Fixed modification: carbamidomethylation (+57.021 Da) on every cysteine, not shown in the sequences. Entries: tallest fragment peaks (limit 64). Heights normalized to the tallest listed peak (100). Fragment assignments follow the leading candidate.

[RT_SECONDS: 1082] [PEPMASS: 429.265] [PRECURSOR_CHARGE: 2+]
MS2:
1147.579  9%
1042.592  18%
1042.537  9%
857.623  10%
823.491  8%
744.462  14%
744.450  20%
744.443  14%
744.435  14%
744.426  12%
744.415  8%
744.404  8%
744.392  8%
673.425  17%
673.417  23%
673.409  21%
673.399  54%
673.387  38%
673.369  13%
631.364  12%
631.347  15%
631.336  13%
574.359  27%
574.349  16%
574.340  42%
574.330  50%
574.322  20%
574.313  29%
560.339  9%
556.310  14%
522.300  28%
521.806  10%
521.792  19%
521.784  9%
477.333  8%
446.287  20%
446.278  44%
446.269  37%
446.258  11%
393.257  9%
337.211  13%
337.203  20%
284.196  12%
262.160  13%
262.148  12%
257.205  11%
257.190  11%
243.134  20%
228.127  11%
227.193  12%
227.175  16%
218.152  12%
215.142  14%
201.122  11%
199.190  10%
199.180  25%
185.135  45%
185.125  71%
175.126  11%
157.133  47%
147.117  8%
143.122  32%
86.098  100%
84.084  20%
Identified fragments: y_2 (262.148), y_4 (446.269), y_5 (574.330), y_6 (673.399), y_6 2+ (337.203), y_7 (744.435), b_2 (185.125), b_3 (284.196), a_2 (157.133), imm(L/I) (86.098)
Candidates, best first:
1. LAVQALSR (0.99)
Mods: none
Formula: C37H68N12O11
Explained intensity: 32%
Source protein: Proteasome subunit alpha (prcA, A0ABN8V4G8)
Protein positions: 182-189
Measured neutral mass: 856.515 Da
Residues the ladder does not order: A5-L6, S7-R8

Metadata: Sample origin: Streptomyces globisporus. Mycelium sonicated in ammonium bicarbonate, TCA/acetone precipitation, DTT reduction, iodoacetamide alkylation, trypsin/LysC digestion; microflow C18 LC (90 min gradient) on a TripleTOF 5600, positive ESI, data-dependent acquisition. The sample: material: mycelium; setting: rhizosphere isolate of wild medicinal plants; medium: ISP-4 broth; time: 3 days growth; extract: intracellular proteins, tryptic digest. Proteins were proteolysed with trypsin. Spectrometer: TripleTOF 5600.